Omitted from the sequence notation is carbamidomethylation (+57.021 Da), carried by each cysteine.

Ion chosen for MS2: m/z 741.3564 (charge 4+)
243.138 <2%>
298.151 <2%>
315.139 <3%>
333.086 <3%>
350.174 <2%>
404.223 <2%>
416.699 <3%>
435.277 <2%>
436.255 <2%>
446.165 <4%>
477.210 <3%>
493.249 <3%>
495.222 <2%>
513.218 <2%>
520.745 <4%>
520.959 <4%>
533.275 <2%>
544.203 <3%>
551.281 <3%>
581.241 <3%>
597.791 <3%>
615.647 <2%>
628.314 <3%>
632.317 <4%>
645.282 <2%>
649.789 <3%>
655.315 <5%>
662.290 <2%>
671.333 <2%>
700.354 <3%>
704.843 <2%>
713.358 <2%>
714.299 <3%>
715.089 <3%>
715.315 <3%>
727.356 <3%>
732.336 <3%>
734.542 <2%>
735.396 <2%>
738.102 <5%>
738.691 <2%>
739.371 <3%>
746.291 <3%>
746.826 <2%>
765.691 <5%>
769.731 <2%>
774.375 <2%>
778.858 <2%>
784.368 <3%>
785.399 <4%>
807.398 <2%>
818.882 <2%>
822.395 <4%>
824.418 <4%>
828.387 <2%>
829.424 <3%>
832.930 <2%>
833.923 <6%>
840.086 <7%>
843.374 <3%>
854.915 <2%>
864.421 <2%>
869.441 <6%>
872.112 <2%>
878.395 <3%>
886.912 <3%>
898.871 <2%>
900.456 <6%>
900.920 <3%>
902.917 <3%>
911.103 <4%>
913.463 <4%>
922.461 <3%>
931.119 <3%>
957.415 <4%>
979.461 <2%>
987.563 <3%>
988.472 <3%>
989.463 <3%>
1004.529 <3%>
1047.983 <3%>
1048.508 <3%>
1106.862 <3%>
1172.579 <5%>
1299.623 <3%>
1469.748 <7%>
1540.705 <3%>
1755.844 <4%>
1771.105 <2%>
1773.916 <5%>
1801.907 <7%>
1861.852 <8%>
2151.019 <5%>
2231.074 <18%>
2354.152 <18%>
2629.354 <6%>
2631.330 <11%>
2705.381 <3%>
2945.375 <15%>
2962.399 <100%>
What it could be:
- (fo)-SGCLYHSTVQHELLHALGFNHEQTR - 65%
- S(fo)GCLYHSTVQHELLHALGFNHEQTR - 15%
- other - 20%
Positional isomers that this scan does not fully resolve.
Labelled peaks (top candidate): {"333.09": "b3", "404.22": "y3", "446.17": "b4", "533.28": "y4", "551.28": "y9(2+)", "649.79": "b11(2+)", "655.32": "y11(2+)", "714.30": "b12(2+)", "746.29": "b6", "784.37": "y6", "785.40": "y20(3+)", "818.88": "b14-17(2+)", "824.42": "y14-17(2+)", "832.93": "y14(2+)", "886.91": "b15-18(2+)", "979.46": "b17-17(2+)", "988.47": "y8", "1172.58": "y10", "1540.71": "b13", "1801.91": "y15", "1861.85": "b16", "2354.15": "y20", "2962.40": "prec"}

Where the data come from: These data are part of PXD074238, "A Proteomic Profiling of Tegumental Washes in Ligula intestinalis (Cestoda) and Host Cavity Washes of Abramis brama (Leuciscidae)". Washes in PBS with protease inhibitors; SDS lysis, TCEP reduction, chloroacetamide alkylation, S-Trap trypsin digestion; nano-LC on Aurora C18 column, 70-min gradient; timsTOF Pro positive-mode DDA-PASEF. Recorded for this sample: extract: PBS wash with protease inhibitors. Digestion protease: trypsin. MS used: timsTOF Pro.